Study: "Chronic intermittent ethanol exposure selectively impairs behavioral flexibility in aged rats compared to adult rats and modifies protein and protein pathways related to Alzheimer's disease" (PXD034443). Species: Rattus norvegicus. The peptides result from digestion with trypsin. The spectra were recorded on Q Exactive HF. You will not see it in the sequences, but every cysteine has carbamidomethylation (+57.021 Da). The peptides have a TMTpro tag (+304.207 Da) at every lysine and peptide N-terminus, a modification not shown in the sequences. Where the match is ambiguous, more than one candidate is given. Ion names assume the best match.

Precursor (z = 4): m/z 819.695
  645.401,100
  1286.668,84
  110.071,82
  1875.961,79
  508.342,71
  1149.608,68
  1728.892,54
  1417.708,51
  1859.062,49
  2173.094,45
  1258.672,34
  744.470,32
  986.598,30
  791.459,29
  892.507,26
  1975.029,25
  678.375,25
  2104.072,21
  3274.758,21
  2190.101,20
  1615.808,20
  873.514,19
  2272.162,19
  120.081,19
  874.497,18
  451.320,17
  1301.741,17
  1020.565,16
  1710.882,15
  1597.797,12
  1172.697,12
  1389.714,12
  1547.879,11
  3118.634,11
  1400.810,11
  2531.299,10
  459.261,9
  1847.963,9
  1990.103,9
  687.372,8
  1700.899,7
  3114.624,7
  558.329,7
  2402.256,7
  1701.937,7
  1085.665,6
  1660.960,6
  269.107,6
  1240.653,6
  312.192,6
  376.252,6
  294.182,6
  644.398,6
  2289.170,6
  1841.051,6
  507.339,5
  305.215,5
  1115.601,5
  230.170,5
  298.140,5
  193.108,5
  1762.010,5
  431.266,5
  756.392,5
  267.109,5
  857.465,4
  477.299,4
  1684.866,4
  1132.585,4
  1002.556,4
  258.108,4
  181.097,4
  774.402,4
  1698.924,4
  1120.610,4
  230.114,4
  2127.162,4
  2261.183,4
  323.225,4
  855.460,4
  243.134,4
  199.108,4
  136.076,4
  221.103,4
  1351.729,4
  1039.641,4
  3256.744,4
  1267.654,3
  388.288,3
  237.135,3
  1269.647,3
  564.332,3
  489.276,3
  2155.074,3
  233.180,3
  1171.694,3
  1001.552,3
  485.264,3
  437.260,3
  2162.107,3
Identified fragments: 110.07 (imm(H)) | 120.08 (imm(F)) | 181.10 (internal PT-18) | 199.11 (internal PT) | 230.11 (internal TQ) | 237.14 (internal VH) | 243.13 (internal LE) | 258.11 (internal QE) | 267.11 (internal EH) | 269.11 (internal HM) | 294.18 (internal PTL-18) | 305.22 (cleaved tag) | 312.19 (internal PTL) | 376.25 (b1) | 437.26 (y5^2) | 451.32 (y1) | 459.26 (internal PTLF) | 477.30 (b2) | 508.34 (y2) | 558.33 (internal PTLFV) | 564.33 (b3) | 645.40 (y3) | 678.38 (b4) | 687.37 (internal PTLFVE) | 744.47 (y4) | 791.46 (b5) | 873.51 (y5) | 874.50 (b6-18) | 892.51 (b6) | 986.60 (y6) | 1002.56 (b7-18) | 1020.57 (b7) | 1085.67 (y7) | 1132.59 (b8-17) | 1149.61 (b8) | 1172.70 (y8) | 1258.67 (a9) | 1269.65 (b9-17) | 1286.67 (b9) | 1301.74 (y9) | 1389.71 (a10) | 1400.81 (y10) | 1417.71 (b10) | 1547.88 (y11) | 1597.80 (b12-18) | 1615.81 (b12) | 1660.96 (y12) | 1700.90 (a13) | 1710.88 (b13-18) | 1728.89 (b13) | 1762.01 (y13) | 1841.05 (y14-18) | 1847.96 (a14) | 1859.06 (y14) | 1875.96 (b14) | 1975.03 (b15) | 1990.10 (y15) | 2104.07 (b16) | 2127.16 (y16) | 2173.09 (b17-18) | 2272.16 (b18-18)
Suggested sequence: ATSNLTQEHMPTLFVESVLEVHGK
Assignment confidence: almost certain
Next best: none
Modified residues: only the fixed ones; Elemental formula: C133[13C]14H237N33[15N]4O44S; Bonds covered: 23 of 23; Neutral mass: 3274.751 Da; Order not shown by the fragments: none